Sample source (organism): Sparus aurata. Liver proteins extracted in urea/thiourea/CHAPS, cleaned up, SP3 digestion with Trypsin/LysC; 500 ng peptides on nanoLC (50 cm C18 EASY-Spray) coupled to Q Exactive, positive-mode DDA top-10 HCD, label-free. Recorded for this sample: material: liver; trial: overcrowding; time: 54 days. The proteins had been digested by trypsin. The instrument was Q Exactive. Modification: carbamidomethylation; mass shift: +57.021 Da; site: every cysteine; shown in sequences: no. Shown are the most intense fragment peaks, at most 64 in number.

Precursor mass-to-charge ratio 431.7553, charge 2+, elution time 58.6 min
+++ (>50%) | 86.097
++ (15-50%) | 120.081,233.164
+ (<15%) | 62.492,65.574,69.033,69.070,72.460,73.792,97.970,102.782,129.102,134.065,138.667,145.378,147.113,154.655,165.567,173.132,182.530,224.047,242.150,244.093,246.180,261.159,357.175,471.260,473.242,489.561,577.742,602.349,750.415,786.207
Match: IFLQDVK (confidence 60%); other (confidence 40%)
Observed mass: 861.496 Da
Peak identities:
  86.097 immonium L/I
  120.081 immonium F
  129.102 y1-H2O+
  147.113 y1+
  233.164 a2+
  242.150 int LQ
  244.093 int QD
  246.180 y2+
  261.159 b2+
  357.175 int LQD
  471.260 y4-H2O+
  602.349 y5+